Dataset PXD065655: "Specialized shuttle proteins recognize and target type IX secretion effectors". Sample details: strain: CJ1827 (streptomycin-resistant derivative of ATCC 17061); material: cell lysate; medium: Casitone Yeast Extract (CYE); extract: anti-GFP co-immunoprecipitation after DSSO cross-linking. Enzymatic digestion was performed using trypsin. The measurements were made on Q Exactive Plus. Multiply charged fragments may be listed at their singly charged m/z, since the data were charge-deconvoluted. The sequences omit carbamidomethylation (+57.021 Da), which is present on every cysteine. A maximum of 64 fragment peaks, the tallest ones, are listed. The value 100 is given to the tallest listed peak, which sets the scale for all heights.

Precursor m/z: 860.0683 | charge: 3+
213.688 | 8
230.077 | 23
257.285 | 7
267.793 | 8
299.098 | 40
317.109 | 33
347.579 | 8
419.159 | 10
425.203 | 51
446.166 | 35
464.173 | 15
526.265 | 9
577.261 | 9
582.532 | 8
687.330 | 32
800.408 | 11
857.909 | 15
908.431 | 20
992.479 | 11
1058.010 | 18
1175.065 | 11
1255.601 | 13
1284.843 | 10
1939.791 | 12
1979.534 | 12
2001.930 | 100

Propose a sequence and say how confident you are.
DNSFIWTSEKDGFNHIYVYDK (0.99)

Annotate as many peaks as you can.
{"230.077": "b2+", "299.098": "b3-H2O+", "317.109": "b3+", "425.203": "y3+", "446.166": "b4-H2O+", "464.173": "b4+", "526.265": "y8++", "577.261": "b5+", "687.330": "y5+", "800.408": "y6+", "857.909": "y14++", "908.431": "y15++", "1058.010": "y17++", "1175.065": "y19++", "1255.601": "y10+", "2001.930": "y16+"}

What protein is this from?
Dipeptidyl-peptidase-4 (SAMN05444388_101522, A0A1M5GQZ5), residues 334 to 354.